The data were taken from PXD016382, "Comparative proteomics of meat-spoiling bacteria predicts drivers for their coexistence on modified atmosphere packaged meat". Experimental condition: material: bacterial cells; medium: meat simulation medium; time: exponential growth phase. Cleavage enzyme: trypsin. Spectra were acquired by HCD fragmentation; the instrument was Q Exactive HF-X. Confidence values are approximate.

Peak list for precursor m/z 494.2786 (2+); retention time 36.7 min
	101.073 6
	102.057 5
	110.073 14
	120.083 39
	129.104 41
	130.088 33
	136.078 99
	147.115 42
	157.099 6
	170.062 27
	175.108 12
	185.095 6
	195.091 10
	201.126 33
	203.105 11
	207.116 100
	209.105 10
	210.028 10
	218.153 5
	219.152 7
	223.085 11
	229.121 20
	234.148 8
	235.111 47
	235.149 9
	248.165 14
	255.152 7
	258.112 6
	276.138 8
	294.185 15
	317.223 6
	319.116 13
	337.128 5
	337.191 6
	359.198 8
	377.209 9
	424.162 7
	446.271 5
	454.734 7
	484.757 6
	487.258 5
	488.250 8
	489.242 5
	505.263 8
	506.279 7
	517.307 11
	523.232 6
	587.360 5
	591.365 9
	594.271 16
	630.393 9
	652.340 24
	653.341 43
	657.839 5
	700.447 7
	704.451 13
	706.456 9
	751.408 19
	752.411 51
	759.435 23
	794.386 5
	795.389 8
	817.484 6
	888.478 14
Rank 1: VEELAEAVK
Confidence in the match: very high, 99%
PTMs: none
Elemental formula: C43H74N10O16
Monoisotopic mass: 986.5284 Da
Explained intensity: 23%
Cleavages seen: 7 of 8
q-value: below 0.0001
Order taken from the database: A7-V8
Fragment ions: 102.057 [imm E]; 129.104 [y1-18]; 130.088 [y1-17]; 147.115 [y1]; 201.126 [a2]; 229.121 [b2]; 317.223 [y3]; 446.271 [y4]; 517.307 [y5]; 630.393 [y6]; 759.435 [y7]; 888.478 [y8]